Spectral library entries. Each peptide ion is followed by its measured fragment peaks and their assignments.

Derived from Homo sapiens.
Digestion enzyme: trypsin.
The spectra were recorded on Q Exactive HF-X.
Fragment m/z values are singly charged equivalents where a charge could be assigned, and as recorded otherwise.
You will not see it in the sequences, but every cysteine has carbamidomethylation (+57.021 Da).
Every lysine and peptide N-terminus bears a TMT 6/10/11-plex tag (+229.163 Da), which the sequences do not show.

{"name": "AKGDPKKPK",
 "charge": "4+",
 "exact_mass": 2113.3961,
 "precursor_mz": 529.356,
 "MZ": [110.072, 112.087, 120.081, 136.076, 155.126, 156.124, 158.130, 158.137, 173.150, 175.119, 175.157, 176.160, 186.154, 188.160, 216.015, 230.171, 248.182, 273.214, 301.208, 376.277, 386.262, 448.638, 455.319, 473.329, 482.237, 658.466, 673.389, 675.397, 758.532, 812.580, 830.516, 900.086, 903.094, 946.660, 971.652, 1055.739, 1058.333, 1058.618, 1128.778, 1130.786, 1156.771, 1284.901, 1414.843, 1484.958, 1515.954, 1569.960, 1642.091, 1731.129, 1736.943, 1740.968, 1788.153, 1801.158, 1806.176, 1886.250, 1893.064, 1896.074, 1942.272, 1958.288, 1961.294, 2051.190, 2115.414, 2116.005, 2360.526, 2488.628],
 "int": [25, 12, 33, 36, 39, 41, 19, 33, 32, 72, 12, 24, 14, 15, 15, 241, 13, 14, 19, 25, 13, 17, 16, 83, 31, 13, 59, 70, 43, 14, 606, 19, 47, 13, 17, 24, 12, 15, 476, 35, 12, 1000, 11, 18, 20, 27, 13, 17, 24, 11, 24, 143, 88, 42, 40, 127, 37, 475, 252, 227, 817, 27, 13, 58],
 "ann": ["", "", "", "", "", "", "", "", "", "", "", "", "", "", "", "cleaved tag", "", "a1", "b1", "y1", "", "", "y2-H2O", "y2", "", "b2", "", "", "", "y3-H2O", "b4", "", "", "", "", "", "", "", "", "", "", "y5", "", "", "", "", "b7", "", "", "", "", "", "", "", "", "", "", "", "", "", "", "", "", ""]}
Confidence in the match: 98%

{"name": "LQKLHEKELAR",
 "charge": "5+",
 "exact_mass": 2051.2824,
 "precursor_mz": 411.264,
 "MZ": [101.071, 102.055, 110.071, 112.087, 116.071, 157.126, 158.093, 175.119, 215.329, 229.130, 230.171, 246.157, 313.244, 315.260, 330.271, 343.255, 359.241, 360.282, 376.277, 378.763, 386.261, 387.264, 444.303, 458.282, 487.309, 516.355, 586.342, 588.432, 613.350, 616.352, 774.524, 800.578, 817.459, 828.572, 845.542, 889.554, 913.662, 917.549, 941.658, 954.516, 956.575, 974.587, 1002.635, 1029.694, 1050.721, 1057.692, 1059.653, 1074.671, 1076.677, 1103.668, 1111.645, 1207.759, 1224.725, 1231.797, 1399.999, 1581.984, 1666.064, 1714.219, 1756.254, 1823.131, 1870.342, 1879.157, 1895.167, 1898.177],
 "int": [19, 19, 238, 22, 15, 15, 32, 147, 19, 12, 369, 16, 28, 23, 28, 83, 40, 70, 28, 12, 24, 77, 24, 154, 20, 14, 48, 16, 23, 17, 156, 154, 12, 323, 115, 15, 164, 13, 178, 13, 31, 189, 25, 45, 62, 56, 12, 235, 199, 17, 204, 19, 20, 1000, 29, 12, 14, 16, 30, 13, 43, 29, 31, 34],
 "ann": ["imm Q", "imm E", "imm H", "imm R-NH3", "", "", "y1-NH3", "y1", "", "y2-NH3", "cleaved tag", "y2", "", "a1", "", "b1", "y3", "", "", "", "", "", "", "", "", "", "", "", "", "int EKE", "", "a3", "", "b3", "y5", "", "a4", "", "b4", "", "y6-H2O", "y6", "", "", "", "", "", "", "", "", "y7", "b6", "y8", "", "", "y9", "", "", "", "", "", "", "", ""]}
Confidence in the match: 99%

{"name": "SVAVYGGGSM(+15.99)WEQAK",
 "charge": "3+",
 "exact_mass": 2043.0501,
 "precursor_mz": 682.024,
 "MZ": [110.072, 136.076, 153.066, 159.092, 170.060, 173.150, 175.119, 186.153, 188.160, 230.171, 248.181, 268.125, 299.103, 317.203, 376.277, 387.256, 416.272, 447.314, 464.288, 487.309, 489.361, 544.367, 558.347, 562.346, 575.373, 586.378, 686.406, 704.416, 749.441, 774.441, 806.462, 863.485, 890.495, 900.576, 920.506, 928.571, 989.529, 990.532, 991.567, 1007.539, 1012.659, 1040.654, 1107.674, 1113.711, 1141.702, 1166.739, 1173.705, 1178.711, 1185.747, 1195.729, 1213.741, 1248.661, 1263.795, 1277.736, 1298.830, 1326.828, 1334.830, 1335.836, 1397.865, 1447.916, 2347.438, 2351.412, 2504.531, 2506.537],
 "int": [113, 252, 63, 460, 89, 79, 60, 51, 64, 1000, 87, 64, 51, 81, 834, 60, 150, 558, 122, 487, 171, 87, 168, 55, 440, 741, 104, 289, 341, 58, 225, 180, 131, 77, 127, 213, 71, 75, 68, 139, 100, 150, 372, 65, 312, 55, 77, 64, 95, 50, 469, 48, 722, 83, 73, 317, 50, 198, 241, 55, 49, 132, 315, 168],
 "ann": ["", "imm Y", "", "imm W", "", "", "", "", "", "cleaved tag", "", "", "", "b1", "y1", "", "b2", "y2", "", "b3", "", "", "y3-NH3", "", "y3", "b4", "y4-H2O", "y4", "b5", "", "b6", "b7", "y5", "", "b8", "", "b9-H2O", "b9-H2O isotope", "", "b9", "", "", "", "", "", "", "", "", "", "", "", "", "", "", "", "", "", "", "", "", "", "", "", ""]}
Confidence in the match: 99%

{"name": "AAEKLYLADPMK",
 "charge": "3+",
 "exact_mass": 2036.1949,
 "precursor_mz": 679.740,
 "MZ": [110.071, 120.081, 133.043, 173.150, 175.157, 176.160, 186.153, 188.160, 230.171, 276.066, 287.193, 301.208, 303.224, 331.219, 376.277, 418.251, 449.252, 457.299, 463.309, 477.325, 501.289, 503.340, 507.318, 531.336, 604.371, 610.376, 618.368, 719.398, 721.414, 731.398, 741.419, 748.458, 749.410, 808.490, 828.451, 858.547, 868.485, 896.478, 943.637, 971.632, 983.509, 1001.349, 1001.521, 1028.568, 1083.548, 1106.701, 1129.616, 1134.696, 1183.639, 1200.651, 1201.491, 1203.498, 1203.660, 1247.780, 1276.719, 1314.752, 1318.818, 1340.769, 1358.608, 1358.780, 1433.845, 1879.080, 1882.078, 2037.207],
 "int": [26, 39, 31, 49, 22, 36, 35, 37, 594, 34, 19, 35, 50, 84, 220, 91, 26, 32, 89, 31, 29, 43, 21, 64, 302, 76, 94, 18, 20, 19, 49, 19, 72, 52, 90, 51, 19, 48, 51, 82, 23, 25, 27, 64, 71, 57, 49, 124, 19, 185, 43, 34, 258, 54, 63, 23, 30, 50, 139, 1000, 165, 19, 82, 77],
 "ann": ["", "", "", "", "", "", "", "", "cleaved tag", "", "", "b1", "", "", "y1", "", "", "", "", "", "b3", "", "y2", "", "y3", "", "", "y4", "", "", "", "", "", "", "", "b4", "", "", "a5", "b5", "", "", "", "", "", "a6", "", "b6", "", "", "", "", "", "b7", "", "", "b8", "", "", "", "b9", "", "", "precursor"]}
Confidence in the match: 99%